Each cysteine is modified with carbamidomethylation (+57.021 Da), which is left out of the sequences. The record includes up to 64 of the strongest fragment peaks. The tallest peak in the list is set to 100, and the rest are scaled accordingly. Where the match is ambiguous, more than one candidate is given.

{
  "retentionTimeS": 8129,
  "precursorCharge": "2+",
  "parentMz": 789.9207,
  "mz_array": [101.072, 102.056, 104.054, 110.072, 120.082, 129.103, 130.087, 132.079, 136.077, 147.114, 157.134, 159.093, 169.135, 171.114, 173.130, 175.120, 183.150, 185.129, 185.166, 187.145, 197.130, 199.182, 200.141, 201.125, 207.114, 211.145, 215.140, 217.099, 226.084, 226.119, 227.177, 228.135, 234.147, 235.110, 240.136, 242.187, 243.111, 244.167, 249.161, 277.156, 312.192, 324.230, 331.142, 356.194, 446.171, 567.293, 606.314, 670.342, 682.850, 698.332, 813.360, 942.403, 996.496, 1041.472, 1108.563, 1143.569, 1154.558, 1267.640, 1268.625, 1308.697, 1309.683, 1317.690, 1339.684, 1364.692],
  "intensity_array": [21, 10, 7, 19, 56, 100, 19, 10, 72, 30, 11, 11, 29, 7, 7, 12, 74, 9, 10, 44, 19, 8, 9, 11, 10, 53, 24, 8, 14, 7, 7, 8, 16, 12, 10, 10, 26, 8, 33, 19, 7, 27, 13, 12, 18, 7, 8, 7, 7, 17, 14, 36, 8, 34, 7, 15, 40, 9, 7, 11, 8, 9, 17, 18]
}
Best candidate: TLPILVEDMSFTGR
How sure: almost certain
Modified residues: none; Chemical formula: C70H115N17O22S; Backbone bonds with an ion: 9 of 13; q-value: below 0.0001; From protein: Uncharacterized protein (TCB3, A0A1D8PCX0); Protein positions: 296-309; Observed mass: 1577.827 Da; Residues the ladder does not order: T1-L2, S10-G13
What each peak is: y1 at 175.120, y5 at 567.293, y6 at 698.332, y7 at 813.360, y8 at 942.403, y9 at 1041.472, y10 at 1154.558, y11 at 1267.640, y12 at 1364.692, y12++ at 682.850, b2 at 215.140, b3 at 312.192, b2-H2O at 197.130, a2 at 187.145, int. LPI at 324.230, Imm-E at 102.056, Imm-M at 104.054, Imm-F at 120.082

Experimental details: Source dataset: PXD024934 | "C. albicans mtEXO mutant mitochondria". Organism: Candida albicans. The enzyme used for digestion was trypsin. The instrument in this experiment was LTQ Orbitrap Elite; ions were fragmented by HCD.